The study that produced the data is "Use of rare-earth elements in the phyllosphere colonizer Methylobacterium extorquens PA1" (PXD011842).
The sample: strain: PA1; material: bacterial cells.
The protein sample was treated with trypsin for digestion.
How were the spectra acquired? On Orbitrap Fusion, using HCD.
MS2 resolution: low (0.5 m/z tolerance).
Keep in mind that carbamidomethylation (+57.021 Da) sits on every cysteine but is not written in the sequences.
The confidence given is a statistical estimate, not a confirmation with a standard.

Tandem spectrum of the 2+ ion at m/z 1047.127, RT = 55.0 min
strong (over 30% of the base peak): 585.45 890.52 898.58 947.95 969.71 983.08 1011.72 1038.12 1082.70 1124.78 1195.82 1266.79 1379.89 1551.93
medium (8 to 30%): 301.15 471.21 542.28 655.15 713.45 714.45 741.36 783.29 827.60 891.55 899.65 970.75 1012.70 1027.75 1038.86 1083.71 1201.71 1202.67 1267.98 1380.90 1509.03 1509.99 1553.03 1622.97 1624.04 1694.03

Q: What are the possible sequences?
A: KATVAAGDLALIAGQKPVITR (0.99)

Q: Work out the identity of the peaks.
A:
301.15: b3
471.21: b5
542.28: b6
585.45: y5
713.45: y6
714.45: b8
827.60: b9
898.58: y8 or b10
947.95: y19(2+)
969.71: y9
970.75: y9+i
983.08: y20(2+)
1011.72: b11
1012.70: b11+i
1038.12: prec-18(2+)
1082.70: y10
1083.71: y10+i
1124.78: b12
1195.82: y11
1266.79: y12
1267.98: y12+i
1379.89: y13
1509.03: b16
1509.99: b16+i
1551.93: y15
1553.03: y15+i
1622.97: y16
1624.04: y16+i
1694.03: y17

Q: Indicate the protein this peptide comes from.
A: Large ribosomal subunit protein uL5 (rplE, A0A1S1P4W9), residues 58 to 78.

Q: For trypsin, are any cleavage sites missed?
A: missed=1; after K1.